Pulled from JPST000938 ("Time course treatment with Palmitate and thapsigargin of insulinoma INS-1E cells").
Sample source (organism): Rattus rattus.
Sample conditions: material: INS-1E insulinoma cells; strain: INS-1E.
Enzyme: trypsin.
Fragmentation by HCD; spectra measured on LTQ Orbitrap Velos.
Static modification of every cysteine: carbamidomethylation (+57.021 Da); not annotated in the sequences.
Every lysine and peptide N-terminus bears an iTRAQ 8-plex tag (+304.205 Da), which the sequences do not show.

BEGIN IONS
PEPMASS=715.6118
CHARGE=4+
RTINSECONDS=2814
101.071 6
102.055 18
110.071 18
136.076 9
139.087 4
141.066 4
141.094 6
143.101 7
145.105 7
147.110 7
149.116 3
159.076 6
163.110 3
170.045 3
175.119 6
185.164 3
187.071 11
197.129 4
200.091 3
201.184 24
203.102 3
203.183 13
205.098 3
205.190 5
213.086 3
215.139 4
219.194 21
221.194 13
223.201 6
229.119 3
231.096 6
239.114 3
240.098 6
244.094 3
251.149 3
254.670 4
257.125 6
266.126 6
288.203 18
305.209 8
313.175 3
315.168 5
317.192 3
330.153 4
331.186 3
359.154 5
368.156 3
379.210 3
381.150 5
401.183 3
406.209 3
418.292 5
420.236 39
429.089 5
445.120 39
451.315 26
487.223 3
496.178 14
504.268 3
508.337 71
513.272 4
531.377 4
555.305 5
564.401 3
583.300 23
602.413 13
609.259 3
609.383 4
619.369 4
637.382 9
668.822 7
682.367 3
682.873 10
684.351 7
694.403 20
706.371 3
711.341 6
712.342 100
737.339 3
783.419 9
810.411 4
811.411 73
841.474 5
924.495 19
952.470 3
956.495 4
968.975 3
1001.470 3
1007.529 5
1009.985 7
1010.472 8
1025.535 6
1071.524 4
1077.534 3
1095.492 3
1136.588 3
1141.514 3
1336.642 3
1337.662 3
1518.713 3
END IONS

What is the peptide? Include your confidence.
- DYEVITEQQIHQDDFGEGK - very high

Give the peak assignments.
* 101.071 = Imm-Q
* 102.055 = Imm-E
* 110.071 = Imm-H
* 136.076 = Imm-Y
* 159.076 = int GE-28
* 187.071 = int GE
* 197.129 = int IT-18
* 203.102 = int TE-28
* 205.098 = int FG
* 213.086 = int TE-18
* 215.139 = int IT
* 229.119 = int EV
* 231.096 = int TE
* 244.094 = int QD
* 251.149 = int IH
* 254.670 = y2^2
* 257.125 = int QQ
* 266.126 = int HQ
* 305.209 = intact tag
* 359.154 = int TEQ
* 379.210 = int QIH
* 381.150 = int HQD
* 420.236 = b1
* 451.315 = y1
* 496.178 = int HQDD
* 508.337 = y2
* 555.305 = a2
* 583.300 = b2
* 619.369 = y3-18
* 637.382 = y3
* 668.822 = y9^2
* 684.351 = a3
* 694.403 = y4
* 711.341 = p-17^4
* 712.342 = b3
* 783.419 = a4
* 811.411 = b4
* 841.474 = y5
* 924.495 = b5
* 952.470 = b13^2
* 956.495 = y6
* 1001.470 = b14-17^2
* 1007.529 = b6-18
* 1009.985 = b14^2
* 1010.472 = b14^2 isotope
* 1025.535 = b6
* 1071.524 = y7
* 1136.588 = b7-18
* 1336.642 = y9
* 1337.662 = y9 isotope

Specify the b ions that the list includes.
b1, b2, b3, b4, b5, b6, b13 and b14.

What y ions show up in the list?
y1, y2, y3, y4, y5, y6, y7 and y9.

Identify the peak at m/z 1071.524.
Peak at m/z 1071.524, assigned y7: the last 7 residues (DDFGEGK), charge 1+.